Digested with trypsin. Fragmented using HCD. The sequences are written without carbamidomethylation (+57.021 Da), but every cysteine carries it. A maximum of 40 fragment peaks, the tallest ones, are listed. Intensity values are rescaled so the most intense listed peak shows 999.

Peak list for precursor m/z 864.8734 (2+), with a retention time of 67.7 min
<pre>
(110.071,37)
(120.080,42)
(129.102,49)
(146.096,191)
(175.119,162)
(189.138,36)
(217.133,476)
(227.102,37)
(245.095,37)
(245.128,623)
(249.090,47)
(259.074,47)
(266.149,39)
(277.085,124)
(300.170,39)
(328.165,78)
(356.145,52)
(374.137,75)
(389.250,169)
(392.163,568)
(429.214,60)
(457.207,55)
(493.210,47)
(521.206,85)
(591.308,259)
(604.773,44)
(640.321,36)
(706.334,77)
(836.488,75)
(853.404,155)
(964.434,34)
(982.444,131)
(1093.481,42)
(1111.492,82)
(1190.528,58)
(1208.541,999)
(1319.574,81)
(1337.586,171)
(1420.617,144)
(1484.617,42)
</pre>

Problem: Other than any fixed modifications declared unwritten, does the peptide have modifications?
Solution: Yes. The peptide carries the following: acetylation on the N-terminus.

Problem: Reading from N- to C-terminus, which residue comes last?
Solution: Arginine [R].

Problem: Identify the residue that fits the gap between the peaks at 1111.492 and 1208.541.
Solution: With a residue mass of 97.053, proline (P) matches the gap of 97.049.

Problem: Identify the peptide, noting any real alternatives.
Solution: (ac)-FAMEPEEFDSDTLR
Est. probability: 99%

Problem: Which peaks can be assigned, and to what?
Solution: 175.12 is y1, 389.25 is y3, 591.31 is y5, 706.33 is y6, 853.40 is y7, 982.44 is y8, 1111.49 is y9, 1208.54 is y10, 604.77 is y10(2+), 1337.59 is y11, 392.16 is b3, 521.21 is b4, 964.43 is y8-H2O, 1093.48 is y9-H2O, 1190.53 is y10-H2O, 1319.57 is y11-H2O, 493.21 is a4, 227.10 is internal EP, 356.15 is internal EPE, 120.08 is imm F